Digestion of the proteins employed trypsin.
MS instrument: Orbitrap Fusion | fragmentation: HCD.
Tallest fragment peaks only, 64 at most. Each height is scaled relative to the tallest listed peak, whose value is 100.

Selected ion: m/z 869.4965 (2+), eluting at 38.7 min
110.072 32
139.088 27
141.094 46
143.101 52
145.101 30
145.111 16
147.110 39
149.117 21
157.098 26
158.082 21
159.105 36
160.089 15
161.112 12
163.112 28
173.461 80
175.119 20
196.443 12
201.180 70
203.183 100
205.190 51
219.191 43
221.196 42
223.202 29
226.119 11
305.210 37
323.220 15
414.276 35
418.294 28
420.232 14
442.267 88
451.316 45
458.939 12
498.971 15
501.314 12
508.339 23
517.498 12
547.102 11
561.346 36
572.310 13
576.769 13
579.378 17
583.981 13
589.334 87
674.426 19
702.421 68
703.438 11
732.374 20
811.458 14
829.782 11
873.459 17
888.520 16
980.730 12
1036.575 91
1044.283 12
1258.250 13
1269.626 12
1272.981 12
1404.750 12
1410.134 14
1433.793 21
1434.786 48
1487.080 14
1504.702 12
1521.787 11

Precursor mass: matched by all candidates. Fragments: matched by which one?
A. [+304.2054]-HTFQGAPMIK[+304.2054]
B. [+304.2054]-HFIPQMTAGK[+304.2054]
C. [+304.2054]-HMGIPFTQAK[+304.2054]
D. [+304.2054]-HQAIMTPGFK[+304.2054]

B, that is, [+304.2054]-HFIPQMTAGK[+304.2054]. How many b and y ions match? 2 for A, 8 for B, 2 for C and 2 for D.

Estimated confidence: 99%
Interpreted peaks: 1036.58 y7, 442.27 b1, 589.33 b2, 702.42 b3, 451.32 y1, 305.21 whole tag, 561.35 a2, 414.28 a1, 110.07 H immonium, 508.34 y2, 674.43 a3, 579.38 y3, 811.46 y5